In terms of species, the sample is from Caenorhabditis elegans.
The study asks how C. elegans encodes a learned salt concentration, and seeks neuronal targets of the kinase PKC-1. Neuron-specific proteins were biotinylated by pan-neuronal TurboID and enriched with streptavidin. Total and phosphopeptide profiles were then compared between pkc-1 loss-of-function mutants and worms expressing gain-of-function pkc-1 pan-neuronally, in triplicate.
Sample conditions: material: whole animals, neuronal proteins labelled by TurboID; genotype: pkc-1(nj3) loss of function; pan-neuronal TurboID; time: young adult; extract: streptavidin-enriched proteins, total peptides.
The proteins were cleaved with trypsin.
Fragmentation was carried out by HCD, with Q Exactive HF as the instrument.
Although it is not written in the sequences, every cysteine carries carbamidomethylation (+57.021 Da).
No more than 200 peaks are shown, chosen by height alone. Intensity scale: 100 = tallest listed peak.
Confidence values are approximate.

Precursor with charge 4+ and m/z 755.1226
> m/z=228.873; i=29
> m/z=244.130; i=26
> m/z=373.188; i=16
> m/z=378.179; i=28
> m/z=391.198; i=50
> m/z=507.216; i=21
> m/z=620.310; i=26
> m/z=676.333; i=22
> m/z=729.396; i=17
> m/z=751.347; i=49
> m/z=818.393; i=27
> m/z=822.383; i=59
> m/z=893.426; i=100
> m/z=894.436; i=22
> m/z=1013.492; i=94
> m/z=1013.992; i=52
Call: DKFPDIPIHVHTHDTSGAGVAAMLECAK (very likely)
Elemental formula: C131H205N37O41S2
Precursor error: +2.6 ppm
Share of listed intensity explained: 89%
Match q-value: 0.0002
Protein match: Pyruvate carboxylase 1 (pyc-1, O17732)
Residues: 757-784
Taxon: Caenorhabditis elegans
What each peak is: y8+ = 893.426, b19++ = 1013.492, y7+ = 822.383, b19++ isotope = 1013.992, b3+ = 391.198, y6+ = 751.347, y3+ = 378.179, b14-NH3++ = 818.393, y5+ = 620.310, b2+ = 244.130, y8+ isotope = 894.436, y4+ = 507.216, b3-H2O+ = 373.188